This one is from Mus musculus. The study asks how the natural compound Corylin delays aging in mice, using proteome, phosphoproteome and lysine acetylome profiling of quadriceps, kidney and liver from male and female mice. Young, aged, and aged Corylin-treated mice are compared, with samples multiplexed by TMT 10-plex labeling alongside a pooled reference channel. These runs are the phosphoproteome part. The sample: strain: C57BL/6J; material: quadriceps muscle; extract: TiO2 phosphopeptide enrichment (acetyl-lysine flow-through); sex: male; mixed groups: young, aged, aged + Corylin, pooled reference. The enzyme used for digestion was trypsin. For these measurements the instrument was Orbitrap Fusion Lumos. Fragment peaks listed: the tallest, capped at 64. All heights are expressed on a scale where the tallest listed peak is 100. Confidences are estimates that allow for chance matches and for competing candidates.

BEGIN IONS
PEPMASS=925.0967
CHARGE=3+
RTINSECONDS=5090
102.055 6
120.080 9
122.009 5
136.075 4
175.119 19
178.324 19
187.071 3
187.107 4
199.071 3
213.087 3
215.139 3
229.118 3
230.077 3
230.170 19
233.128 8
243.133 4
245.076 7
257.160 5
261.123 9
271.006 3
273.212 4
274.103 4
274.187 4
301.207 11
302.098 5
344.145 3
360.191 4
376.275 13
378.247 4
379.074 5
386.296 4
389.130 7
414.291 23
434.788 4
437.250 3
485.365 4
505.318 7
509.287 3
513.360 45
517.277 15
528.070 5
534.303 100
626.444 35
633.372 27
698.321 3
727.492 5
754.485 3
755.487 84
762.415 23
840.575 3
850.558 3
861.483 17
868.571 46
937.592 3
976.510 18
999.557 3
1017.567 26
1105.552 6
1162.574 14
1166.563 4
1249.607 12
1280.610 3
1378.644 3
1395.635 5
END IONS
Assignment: (tmt)-ALVLELC(mmts)C(mmts)NDESGEDVEVPYVR (prob. 99%)
Formula: C114[13C]4H190N27[15N]O40S4 | Precursor mass error: +0.0 ppm | Explained intensity: 89% | Bonds covered: 21 of 21 | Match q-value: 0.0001 | Protein: Ubiquitin-like modifier-activating enzyme 1 (Uba1, Q02053) | Protein positions: 1033-1054 | Organism: Mus musculus | Neutral mass: 2772.268 Da | Order not fixed by the main ion series: none
Peak assignments: 175.119 -> y1+, 274.187 -> y2+, 437.250 -> y3+, 534.303 -> y4+, 633.372 -> y5+, 762.415 -> y6+, 861.483 -> y7+, 976.510 -> y8+, 1105.552 -> y9+, 1162.574 -> y10+, 1249.607 -> y11+, 1378.644 -> y12+, 301.207 -> b1+, 414.291 -> b2+, 513.360 -> b3+, 626.444 -> b4+, 755.487 -> b5+, 868.571 -> b6+, 1017.567 -> b7+, 1166.563 -> b8+, 1280.610 -> b9+, 1395.635 -> b10+, 257.160 -> y2-NH3+, 517.277 -> y4-NH3+, 850.558 -> b6-H2O+, 999.557 -> b7-H2O+, 273.212 -> a1+, 386.296 -> a2+, 485.365 -> a3+, 727.492 -> a5+, 840.575 -> a6+, 187.071 -> int. GE, 215.139 -> int. LE-CO, 229.118 -> int. VE, 230.077 -> int. ND, 233.128 -> int. PY-CO, 243.133 -> int. LE, 245.076 -> int. DE, 261.123 -> int. PY, 274.103 -> int. ESG, 302.098 -> int. GED, 344.145 -> int. EDV, 360.191 -> int. VPY, 379.074 -> int. C(mmts)ND, 389.130 -> int. DESG, 528.070 -> int. C(mmts)C(mmts)ND, 102.055 -> imm(E), 136.075 -> imm(Y), 230.170 -> intact tag